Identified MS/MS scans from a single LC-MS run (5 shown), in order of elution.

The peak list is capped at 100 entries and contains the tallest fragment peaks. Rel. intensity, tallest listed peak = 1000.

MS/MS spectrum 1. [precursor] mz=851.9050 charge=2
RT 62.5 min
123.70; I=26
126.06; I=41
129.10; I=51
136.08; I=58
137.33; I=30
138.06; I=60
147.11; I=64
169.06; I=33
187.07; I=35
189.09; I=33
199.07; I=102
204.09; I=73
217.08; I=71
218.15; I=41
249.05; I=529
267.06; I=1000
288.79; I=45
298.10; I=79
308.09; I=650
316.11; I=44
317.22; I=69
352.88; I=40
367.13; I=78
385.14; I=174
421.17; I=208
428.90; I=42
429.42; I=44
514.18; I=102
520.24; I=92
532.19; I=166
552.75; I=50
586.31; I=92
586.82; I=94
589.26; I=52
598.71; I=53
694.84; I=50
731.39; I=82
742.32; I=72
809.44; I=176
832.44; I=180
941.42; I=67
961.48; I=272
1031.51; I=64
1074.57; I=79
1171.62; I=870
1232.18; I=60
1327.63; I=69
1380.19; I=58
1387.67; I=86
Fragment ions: y11 (1171.62), y9 (961.48), y8 (832.44), b4-H2O (385.14), b5 (532.19), b5-H2O (514.18), y11(2+) (586.31), y13 (1387.67), y7 (731.39), b3-H2O (298.10), y10 (1074.57), b7 (742.32), y3 (317.22), y1 (147.11), y1-H2O (129.10), b3 (316.11), y2 (218.15), b2 (187.07), b2-H2O (169.06)
Candidate peptides:
  EGESEPLETGDEIVAK	0.99
Intensity explained: 39%
Order taken from the database: E1-G2, S4-E5, G10-I13

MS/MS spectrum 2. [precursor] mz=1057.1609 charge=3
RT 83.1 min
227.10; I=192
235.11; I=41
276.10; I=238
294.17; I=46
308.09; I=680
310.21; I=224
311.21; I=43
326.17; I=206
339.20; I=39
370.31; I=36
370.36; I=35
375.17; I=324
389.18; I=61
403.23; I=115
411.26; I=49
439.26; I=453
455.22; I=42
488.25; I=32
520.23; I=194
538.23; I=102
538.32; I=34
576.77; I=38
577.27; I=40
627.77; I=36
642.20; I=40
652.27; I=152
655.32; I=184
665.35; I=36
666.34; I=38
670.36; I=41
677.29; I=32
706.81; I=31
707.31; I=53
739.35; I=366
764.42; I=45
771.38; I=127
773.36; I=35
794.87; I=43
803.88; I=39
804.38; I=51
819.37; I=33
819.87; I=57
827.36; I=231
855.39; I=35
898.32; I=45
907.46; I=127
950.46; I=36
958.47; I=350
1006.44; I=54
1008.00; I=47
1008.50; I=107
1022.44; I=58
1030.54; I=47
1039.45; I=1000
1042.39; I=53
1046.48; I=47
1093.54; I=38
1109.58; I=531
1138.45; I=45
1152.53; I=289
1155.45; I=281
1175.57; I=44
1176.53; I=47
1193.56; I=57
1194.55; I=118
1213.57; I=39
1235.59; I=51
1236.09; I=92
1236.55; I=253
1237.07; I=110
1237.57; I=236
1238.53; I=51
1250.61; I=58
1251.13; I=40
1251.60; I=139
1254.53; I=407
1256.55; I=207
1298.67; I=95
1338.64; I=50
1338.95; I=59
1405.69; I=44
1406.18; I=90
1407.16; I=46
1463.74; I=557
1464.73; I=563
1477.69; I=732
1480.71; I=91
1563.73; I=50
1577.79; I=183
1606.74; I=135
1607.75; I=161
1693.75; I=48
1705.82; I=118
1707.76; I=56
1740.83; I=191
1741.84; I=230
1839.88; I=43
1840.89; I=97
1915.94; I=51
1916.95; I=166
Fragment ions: y9 (1039.45), y13 (1477.69), internal PIVE (439.26), b11 (1254.53), y13(2+) (739.35), y17(2+) (958.47), y10 (1152.53), b10 (1155.45), y7 (827.36), internal IVP (310.21), internal VEP (326.17), y9(2+) (520.23), y5 (655.32), y14+i (1607.75), y11 (1251.60), y14 (1606.74), y15 (1705.82), y3 (403.23), y18(2+)+i (1008.50), y17 (1915.94), y14(2+)+i (804.38), b14 (1563.73), y18(2+) (1008.00), b7 (898.32), y14-H2O(2+) (794.87), internal VEPE (455.22), b2 (235.11), y10(2+)+i (577.27), b5 (642.20), y14(2+) (803.88), y10(2+) (576.77), internal PIVEPE (665.35)
Candidate peptides:
  YASC[Carbamidomethyl]C[Carbamidomethyl]QQSGIVPIVEPEVLPDGDHDLDR	0.99
Intensity explained: 45%
Order taken from the database: Y1-A2, S3-C5, S8-I10, P12-I13, P16-E17, P20-D21, G22-D23, H24-D25, L26-R28

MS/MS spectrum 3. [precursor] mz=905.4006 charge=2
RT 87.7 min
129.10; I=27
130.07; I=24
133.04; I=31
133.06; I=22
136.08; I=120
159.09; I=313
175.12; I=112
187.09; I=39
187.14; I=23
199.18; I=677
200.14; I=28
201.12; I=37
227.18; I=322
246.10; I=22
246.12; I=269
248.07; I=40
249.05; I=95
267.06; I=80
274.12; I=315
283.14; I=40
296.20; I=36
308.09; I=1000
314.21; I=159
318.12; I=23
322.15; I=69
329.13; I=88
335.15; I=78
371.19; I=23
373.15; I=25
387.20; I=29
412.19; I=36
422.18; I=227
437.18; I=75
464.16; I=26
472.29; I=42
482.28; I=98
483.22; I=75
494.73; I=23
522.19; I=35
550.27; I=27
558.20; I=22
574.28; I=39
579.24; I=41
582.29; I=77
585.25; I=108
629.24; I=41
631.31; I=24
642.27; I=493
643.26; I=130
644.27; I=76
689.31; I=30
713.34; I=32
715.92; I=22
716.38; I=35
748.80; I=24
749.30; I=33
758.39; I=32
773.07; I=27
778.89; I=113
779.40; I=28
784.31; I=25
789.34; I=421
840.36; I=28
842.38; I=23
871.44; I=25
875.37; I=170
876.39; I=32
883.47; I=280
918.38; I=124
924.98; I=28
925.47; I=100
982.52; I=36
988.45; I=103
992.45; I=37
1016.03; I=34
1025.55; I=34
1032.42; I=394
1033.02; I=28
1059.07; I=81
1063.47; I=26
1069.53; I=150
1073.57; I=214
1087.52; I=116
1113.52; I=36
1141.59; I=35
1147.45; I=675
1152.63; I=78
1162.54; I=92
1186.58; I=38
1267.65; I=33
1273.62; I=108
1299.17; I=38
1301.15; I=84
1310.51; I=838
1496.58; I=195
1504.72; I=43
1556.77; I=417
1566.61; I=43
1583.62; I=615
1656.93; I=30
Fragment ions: y10 (1310.51), a2 (199.18), y9 (1147.45), y12 (1583.62), y5 (642.27), y6 (789.34), y8 (1032.42), b2 (227.18), internal SW (274.12), imm(W) (159.09), internal SW-CO (246.12), y3 (422.18), y11 (1496.58), b3 (314.21), y7 (918.38), imm(Y) (136.08), y1 (175.12), y4 (585.25), b4-H2O (482.28), y2 (335.15), internal SWY (437.18), y12-NH3 (1566.61), internal SC[Carbamidomethyl] (248.07), internal IS (201.12), b3-H2O (296.20), y11(2+)+i (749.30), imm(C(cam)) (133.04), internal ISW (387.20), internal ISWY (550.27), y11(2+) (748.80), y2-NH3 (318.12)
Candidate peptides:
  LISWYDNEFGYSC[Carbamidomethyl]R	0.99
Intensity explained: 57%
Order taken from the database: none

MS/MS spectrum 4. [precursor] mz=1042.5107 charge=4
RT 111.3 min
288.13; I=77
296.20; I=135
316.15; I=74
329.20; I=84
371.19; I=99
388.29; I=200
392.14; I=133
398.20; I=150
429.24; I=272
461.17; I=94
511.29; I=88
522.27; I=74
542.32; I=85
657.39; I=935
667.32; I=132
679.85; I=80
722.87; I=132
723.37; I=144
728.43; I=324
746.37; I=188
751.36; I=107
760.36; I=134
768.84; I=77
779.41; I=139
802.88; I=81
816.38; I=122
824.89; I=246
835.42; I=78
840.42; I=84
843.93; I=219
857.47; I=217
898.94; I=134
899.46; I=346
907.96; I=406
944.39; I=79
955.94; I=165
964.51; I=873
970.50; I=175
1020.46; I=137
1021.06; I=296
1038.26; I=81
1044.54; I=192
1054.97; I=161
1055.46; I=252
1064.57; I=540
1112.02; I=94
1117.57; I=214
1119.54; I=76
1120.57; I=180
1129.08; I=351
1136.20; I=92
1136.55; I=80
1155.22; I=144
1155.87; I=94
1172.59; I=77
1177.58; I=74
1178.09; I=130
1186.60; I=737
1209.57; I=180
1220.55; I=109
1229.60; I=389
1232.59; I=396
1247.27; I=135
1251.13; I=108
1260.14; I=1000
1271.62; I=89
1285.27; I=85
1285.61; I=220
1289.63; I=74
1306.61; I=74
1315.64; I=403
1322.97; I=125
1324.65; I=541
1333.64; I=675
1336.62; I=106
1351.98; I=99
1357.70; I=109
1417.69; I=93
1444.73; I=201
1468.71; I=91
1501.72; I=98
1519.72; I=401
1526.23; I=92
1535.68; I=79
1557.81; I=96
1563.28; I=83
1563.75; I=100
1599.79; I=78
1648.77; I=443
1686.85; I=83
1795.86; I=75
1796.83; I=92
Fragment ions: y23(2+) (1260.14), y6 (657.39), y18(2+) (964.51), y22(2+) (1186.60), b12 (1333.64), y24(2+) (1324.65), y20(2+) (1064.57), b14 (1648.77), y17(2+) (907.96), b12-H2O (1315.64), b13 (1519.72), b11 (1232.59), y12 (1229.60), y21(2+) (1129.08), b8 (899.46), y7 (728.43), b4 (429.24), b18-H2O(2+)+i (1055.46), b14(2+) (824.89), y34(3+)+i (1285.61), y16(2+) (843.93), y8 (857.47), b10 (1117.57), y14 (1444.73), y3 (388.29), y21-NH3(2+) (1120.57), b9 (970.50), b16(2+) (955.94), b18-H2O(2+) (1054.97), internal PGDK (398.20), y14(2+)+i (723.37), y15(2+) (779.41), b17(2+) (1020.46), b3-H2O (296.20), b13(2+) (760.36), internal EFD (392.14), b12(2+) (667.32), y14(2+) (722.87), y22-NH3(2+) (1178.09), y35(3+) (1322.97), y13 (1357.70), y23-H2O(2+) (1251.13), b13-H2O(2+) (751.36), y36(3+) (1351.98), internal LQE (371.19), b13-H2O (1501.72), y15 (1557.81), y25(2+) (1417.69), internal PGDKL (511.29), b5 (542.32), y34(3+) (1285.27), y23(3+) (840.42), y6(2+) (329.20), y16 (1686.85), precursor-NH3(4+) (1038.26), y16-NH3(2+) (835.42), internal TW (288.13), y11 (1172.59), y22-H2O(2+) (1177.58), internal SLD (316.15), y10(2+) (522.27)
Candidate peptides:
  LSLDLYGHAFDTWEFDESILQELSKGEGEEAPGDKLK	0.99
Intensity explained: 81%
Order taken from the database: Y6-H8, S18-I19, G28-E29, P32-D34, K35-K37

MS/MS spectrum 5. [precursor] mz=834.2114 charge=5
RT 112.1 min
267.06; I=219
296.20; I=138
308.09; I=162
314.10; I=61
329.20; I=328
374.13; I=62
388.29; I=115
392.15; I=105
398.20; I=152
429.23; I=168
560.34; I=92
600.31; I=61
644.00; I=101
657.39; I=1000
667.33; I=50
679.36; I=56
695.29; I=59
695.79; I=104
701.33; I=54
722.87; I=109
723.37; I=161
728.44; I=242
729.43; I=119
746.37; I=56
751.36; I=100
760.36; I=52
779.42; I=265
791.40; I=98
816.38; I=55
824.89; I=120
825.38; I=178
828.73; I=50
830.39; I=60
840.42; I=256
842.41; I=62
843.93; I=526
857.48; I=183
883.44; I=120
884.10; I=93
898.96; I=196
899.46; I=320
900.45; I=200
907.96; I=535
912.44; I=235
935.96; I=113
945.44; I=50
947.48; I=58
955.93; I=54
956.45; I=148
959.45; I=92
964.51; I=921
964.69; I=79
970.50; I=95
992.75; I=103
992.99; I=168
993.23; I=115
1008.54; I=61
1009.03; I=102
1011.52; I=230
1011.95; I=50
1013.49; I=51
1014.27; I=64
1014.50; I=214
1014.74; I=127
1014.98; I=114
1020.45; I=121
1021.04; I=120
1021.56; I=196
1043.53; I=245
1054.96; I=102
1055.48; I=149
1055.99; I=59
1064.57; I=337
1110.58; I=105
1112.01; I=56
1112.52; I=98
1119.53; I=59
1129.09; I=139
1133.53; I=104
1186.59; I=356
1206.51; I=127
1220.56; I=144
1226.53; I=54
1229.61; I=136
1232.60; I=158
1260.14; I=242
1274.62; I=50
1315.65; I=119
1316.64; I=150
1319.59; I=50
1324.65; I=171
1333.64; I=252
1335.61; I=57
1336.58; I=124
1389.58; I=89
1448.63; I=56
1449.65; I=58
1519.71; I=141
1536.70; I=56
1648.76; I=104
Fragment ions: y6 (657.39), y18(2+) (964.51), y17(2+) (907.96), y16(2+) (843.93), y22(2+) (1186.59), y20(2+) (1064.57), y6(2+) (329.20), b8 (899.46), y15(2+) (779.42), y23(3+) (840.42), b12 (1333.64), y10 (1043.53), y23(2+) (1260.14), y7 (728.44), y17-H2O(2+) (898.96), y8 (857.48), b14(2+)+i (825.38), y24(2+) (1324.65), b4 (429.23), y14(2+)+i (723.37), b11 (1232.60), internal PGDK (398.20), b12-H2O+i (1316.64), b13 (1519.71), y21(2+) (1129.09), b3-H2O (296.20), y12 (1229.61), b17(2+) (1020.45), b14(2+) (824.89), y19(2+) (1021.04), y24(3+) (883.44), b12-H2O (1315.65), y3 (388.29), y14(2+) (722.87), internal EFD (392.15), b14 (1648.76), b18-H2O(2+) (1054.96), b13-H2O(2+) (751.36), y22(3+) (791.40), b9 (970.50), y5 (560.34), internal EFD-H2O (374.13), y13(2+) (679.36), b16(2+) (955.93), b13(2+) (760.36), b12(2+) (667.33)
Candidate peptides:
  LSLDLYGHAFDTWEFDESILQELSKGEGEEAPGDKLK	0.99
Intensity explained: 64%
Order taken from the database: L1-D4, L5-H8, F10-D11, G26-E27, G28-E29, G33-D34, K35-K37

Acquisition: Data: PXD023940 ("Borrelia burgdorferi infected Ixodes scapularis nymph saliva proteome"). The study identifies saliva proteins secreted by Ixodes scapularis nymph ticks, uninfected or infected with Borrelia burgdorferi, to find candidates linked to Lyme disease transmission. Saliva was collected non-invasively from unfed nymphs, from nymphs fed on rabbits every 12 h through 72 h, and from replete-fed nymphs. Each time point was analysed by LC-MS/MS in triplicate. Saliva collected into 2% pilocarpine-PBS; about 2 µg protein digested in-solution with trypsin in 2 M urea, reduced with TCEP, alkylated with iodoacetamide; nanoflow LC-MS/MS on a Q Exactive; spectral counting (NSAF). Recorded for this sample: organism: Ixodes scapularis; material: saliva. Cleaved with trypsin. Mass spectrometer: Q Exactive.